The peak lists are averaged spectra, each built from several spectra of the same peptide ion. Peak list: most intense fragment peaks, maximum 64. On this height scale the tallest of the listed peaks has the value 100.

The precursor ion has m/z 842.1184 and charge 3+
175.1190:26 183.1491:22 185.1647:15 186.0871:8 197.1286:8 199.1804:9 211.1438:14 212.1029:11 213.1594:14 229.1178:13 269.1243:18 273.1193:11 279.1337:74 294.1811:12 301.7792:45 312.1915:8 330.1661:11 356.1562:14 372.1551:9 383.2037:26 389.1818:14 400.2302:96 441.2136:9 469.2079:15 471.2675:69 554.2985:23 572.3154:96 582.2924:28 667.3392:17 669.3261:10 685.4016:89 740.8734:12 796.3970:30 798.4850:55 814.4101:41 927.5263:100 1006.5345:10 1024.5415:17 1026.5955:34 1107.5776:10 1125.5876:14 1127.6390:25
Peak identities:
y(1) +R: 175.1190
y(4) +PGA: 400.2302
y(5) +A: 471.2675
y(6) +T: 572.3154
y(7) +I: 685.4016
y(8) +I: 798.4850
y(9) +E: 927.5263
y(10) +V: 1026.5955
y(11) +T: 1127.6390
b(3) +QPY: 389.1818
b(7): 814.4101
b(9) +PL: 1024.5415
b(10) +T: 1125.5876
y(4)-NH3: 383.2037
b(3)-NH3: 372.1551
b(4)-NH3: 469.2079
b(5)-NH3: 582.2924
b(6)-NH3: 669.3261
b(7)-H2O: 796.3970
b(9)-H2O: 1006.5345
b(10)-H2O: 1107.5776
int. PL-CO: 183.1491
int. GQ: 186.0871
int. PL: 211.1438
int. VE: 229.1178
int. SGQ: 273.1193
int. PLT-H2O: 294.1811
int. PLT: 312.1915
int. TVE: 330.1661
Leading candidate: QPYPLSQPLTSGQTVEIITAPGAR
Probability correct: 99%
Not ruled out: none
Modifications: none; Elemental formula: C112H182N30O36; Calculated mass: 2523.3333 Da; Bonds covered: 13 of 23; Taxon: Escherichia coli; Stretches of unproven order: Q1-Y3, P4-Q7, P8-L9, S11-Q13, P21-A23

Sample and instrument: The material is from Escherichia coli. The fragmentation method was HCD.